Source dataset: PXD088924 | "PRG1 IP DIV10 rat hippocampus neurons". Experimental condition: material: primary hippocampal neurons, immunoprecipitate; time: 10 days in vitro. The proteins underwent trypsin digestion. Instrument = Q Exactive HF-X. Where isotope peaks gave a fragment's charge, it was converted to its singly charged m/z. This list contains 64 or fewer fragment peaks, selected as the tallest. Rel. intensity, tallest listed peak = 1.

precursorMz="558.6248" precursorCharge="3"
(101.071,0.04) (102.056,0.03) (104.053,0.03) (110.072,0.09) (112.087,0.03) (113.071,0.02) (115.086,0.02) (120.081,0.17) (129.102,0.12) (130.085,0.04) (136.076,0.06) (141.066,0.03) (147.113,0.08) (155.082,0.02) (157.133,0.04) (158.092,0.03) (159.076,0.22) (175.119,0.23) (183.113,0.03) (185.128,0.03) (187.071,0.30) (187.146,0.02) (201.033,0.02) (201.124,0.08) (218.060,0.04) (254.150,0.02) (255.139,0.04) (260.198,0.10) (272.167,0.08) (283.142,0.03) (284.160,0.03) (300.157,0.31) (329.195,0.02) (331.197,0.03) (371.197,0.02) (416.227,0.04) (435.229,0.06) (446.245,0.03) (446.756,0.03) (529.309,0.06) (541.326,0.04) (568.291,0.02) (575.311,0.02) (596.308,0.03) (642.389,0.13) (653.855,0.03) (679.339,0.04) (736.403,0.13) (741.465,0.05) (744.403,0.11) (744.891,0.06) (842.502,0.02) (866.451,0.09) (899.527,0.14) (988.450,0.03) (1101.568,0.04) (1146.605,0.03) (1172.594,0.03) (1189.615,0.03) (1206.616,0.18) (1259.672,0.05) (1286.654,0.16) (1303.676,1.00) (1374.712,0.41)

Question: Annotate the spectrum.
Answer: y1 +R 175.119; y6 736.403; y7++ +R 446.756; y9++ +QE 575.311; y10 +G 1206.616; y11 +P 1303.676; y12 +A 1374.712; y13++ +L 744.403; b2 +DA 187.071; b3 +L 300.157; b4 +A 371.197; y1-NH3 158.092; y10-NH3 1189.615; y11-NH3 1286.654; y12-NH3++ 679.339; a2 159.076; internal PG 155.082; internal AL-CO 157.133; internal AL 185.128; internal PGQ 283.142; immonium Q 101.071; immonium E 102.056; immonium R-NH3 112.087; immonium Y 136.076

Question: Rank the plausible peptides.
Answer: DALAPGQERPYSTIR (very strong)

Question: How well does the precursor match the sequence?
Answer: From the calculated m/z, 558.6250, an error of -0.4 ppm follows.